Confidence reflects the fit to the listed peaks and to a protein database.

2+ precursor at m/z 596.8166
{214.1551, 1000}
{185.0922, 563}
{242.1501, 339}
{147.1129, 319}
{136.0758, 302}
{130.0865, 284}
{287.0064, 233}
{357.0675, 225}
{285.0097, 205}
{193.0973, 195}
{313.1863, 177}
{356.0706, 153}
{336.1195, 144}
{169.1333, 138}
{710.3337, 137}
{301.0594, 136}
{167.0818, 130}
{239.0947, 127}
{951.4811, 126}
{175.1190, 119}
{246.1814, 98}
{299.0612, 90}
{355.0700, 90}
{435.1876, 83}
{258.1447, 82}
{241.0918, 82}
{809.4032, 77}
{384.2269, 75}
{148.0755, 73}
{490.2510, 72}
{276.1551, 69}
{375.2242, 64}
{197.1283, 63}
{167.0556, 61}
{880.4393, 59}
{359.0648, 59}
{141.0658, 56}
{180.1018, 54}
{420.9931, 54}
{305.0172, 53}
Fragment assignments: 130.0865: y1-NH3; 136.0758: imm(Y); 147.1129: y1; 214.1551: a2; 242.1501: b2; 258.1447: y2-H2O; 276.1551: y2; 313.1863: b3; 336.1195: internal-GYD; 375.2242: y3; 384.2269: b4; 435.1876: internal-VGYD; 490.2510: y4; 710.3337: y6; 809.4032: y7; 880.4393: y8; 951.4811: y9
Top candidate: (+57.02)-ALAAVGYDVEK (fair, 70%)
Observed mass: 1191.619 Da

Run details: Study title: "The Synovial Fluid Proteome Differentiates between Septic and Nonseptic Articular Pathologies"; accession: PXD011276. The origin of the sample is Equus caballus. Experimental condition: material: synovial fluid; health: healthy; collection: post mortem, abattoir; extract: ProteoMiner low-abundance protein enrichment, on-bead tryptic digest. Cleavage enzyme: trypsin. The measurements were made on Q Exactive.